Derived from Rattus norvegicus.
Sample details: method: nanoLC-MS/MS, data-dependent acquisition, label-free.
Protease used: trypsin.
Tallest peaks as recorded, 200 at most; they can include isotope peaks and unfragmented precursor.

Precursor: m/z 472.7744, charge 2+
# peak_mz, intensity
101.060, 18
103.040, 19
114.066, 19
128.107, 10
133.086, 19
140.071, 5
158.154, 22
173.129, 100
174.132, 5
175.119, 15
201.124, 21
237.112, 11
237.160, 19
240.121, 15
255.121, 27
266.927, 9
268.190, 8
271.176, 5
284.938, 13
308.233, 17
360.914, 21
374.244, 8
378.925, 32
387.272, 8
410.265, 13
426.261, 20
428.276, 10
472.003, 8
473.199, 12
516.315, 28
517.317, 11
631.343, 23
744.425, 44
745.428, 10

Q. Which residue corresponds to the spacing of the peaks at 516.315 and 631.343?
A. Delta = 115.028; match: aspartate (D) (residue mass 115.027).

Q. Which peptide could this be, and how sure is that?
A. {"SILDEVIR": "firm, 99%"}

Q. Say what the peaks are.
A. a2 at 173.13; y6 at 744.43; y4 at 516.32; y5 at 631.34; b2 at 201.12; y1 at 175.12; y4 iso1 at 517.32; y6 iso1 at 745.43; y3 at 387.27; y2-NH3 at 271.18; a2 iso1 at 174.13